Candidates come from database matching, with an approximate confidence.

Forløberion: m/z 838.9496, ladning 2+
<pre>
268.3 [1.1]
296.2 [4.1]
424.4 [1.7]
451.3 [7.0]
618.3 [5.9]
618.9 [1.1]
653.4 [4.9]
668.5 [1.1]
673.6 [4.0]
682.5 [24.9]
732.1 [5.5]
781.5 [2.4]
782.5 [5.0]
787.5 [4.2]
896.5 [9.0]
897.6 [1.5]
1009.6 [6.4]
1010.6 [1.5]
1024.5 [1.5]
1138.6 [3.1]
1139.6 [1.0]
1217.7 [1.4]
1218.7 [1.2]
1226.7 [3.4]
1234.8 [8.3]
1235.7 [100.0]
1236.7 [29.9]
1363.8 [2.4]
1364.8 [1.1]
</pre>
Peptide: LTVKPQ[+0.9840]INESDYIR
Probability correct: 0.98
Monoisotopic mass: 1675.8781 Da
Bonds covered: 8 of 13
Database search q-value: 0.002
Protein match: General secretion pathway protein D (gspD, Q1D9E0)
Residues: 606-619
Observed mass: 1675.885 Da
Order taken from the database: L1-T2, N8-E9, S10-D11, Y12-R14
Matched peaks:
- 1235.7: y10
- 1236.7: y10 isotope
- 682.5: y11^2
- 896.5: y7
- 451.3: y3
- 1009.6: y8
- 618.3: y10^2
- 732.1: y12^2
- 653.4: y5
- 296.2: b3-18
- 673.6: y11-18^2
- 1226.7: b11
- 1138.6: y9
- 1363.8: y11
- 781.5: b7
- 424.4: b4-18
- 897.6: y7 isotope
- 1010.6: y8 isotope
- 1217.7: y10-18
- 1364.8: y11 isotope
- 668.5: b6
- 1139.6: y9 isotope

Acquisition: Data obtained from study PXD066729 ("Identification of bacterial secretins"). Experimental condition: organism: Myxococcus xanthus; strain: DK1622; material: cell envelope. The digest was prepared with trypsin. Acquired on LTQ Orbitrap Elite with CID. Fragment m/z values are accurate only to about 0.5.